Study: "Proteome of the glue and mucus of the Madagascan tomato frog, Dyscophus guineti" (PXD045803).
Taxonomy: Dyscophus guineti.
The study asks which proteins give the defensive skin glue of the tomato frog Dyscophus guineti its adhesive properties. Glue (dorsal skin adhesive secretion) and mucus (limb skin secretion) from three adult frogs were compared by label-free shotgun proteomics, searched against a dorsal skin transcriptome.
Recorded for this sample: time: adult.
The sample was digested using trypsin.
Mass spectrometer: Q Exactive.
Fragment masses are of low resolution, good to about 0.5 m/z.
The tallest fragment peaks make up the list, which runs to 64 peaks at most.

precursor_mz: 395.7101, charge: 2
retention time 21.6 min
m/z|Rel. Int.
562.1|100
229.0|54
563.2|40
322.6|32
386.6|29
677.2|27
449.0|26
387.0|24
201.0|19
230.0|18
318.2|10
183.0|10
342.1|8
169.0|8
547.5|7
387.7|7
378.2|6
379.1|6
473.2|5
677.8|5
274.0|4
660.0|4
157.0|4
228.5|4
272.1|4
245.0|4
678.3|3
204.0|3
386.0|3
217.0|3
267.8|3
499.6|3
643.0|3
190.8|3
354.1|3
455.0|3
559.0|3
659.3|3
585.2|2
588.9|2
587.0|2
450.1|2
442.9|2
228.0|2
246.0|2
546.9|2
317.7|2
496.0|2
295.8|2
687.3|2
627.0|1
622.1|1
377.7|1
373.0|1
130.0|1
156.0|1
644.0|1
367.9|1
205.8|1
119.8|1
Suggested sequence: IDLMNGK
P(correct): 99%
Chemical formula: C33H59N9O11S
Theoretical neutral mass: 789.4055 Da
Intensity explained: 61%
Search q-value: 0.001
From protein: Galectin (A0AAU7BBE0)
Protein positions: 46-52
Matched peaks:
562.1 y5
229.0 b2
563.2 y5 iso1
386.6 prec-H2O(2+)
677.2 y6
449.0 y4
201.0 a2
318.2 y3
342.1 b3
473.2 b4
204.0 y2
455.0 b4-H2O
659.3 y6-H2O
450.1 y4 iso1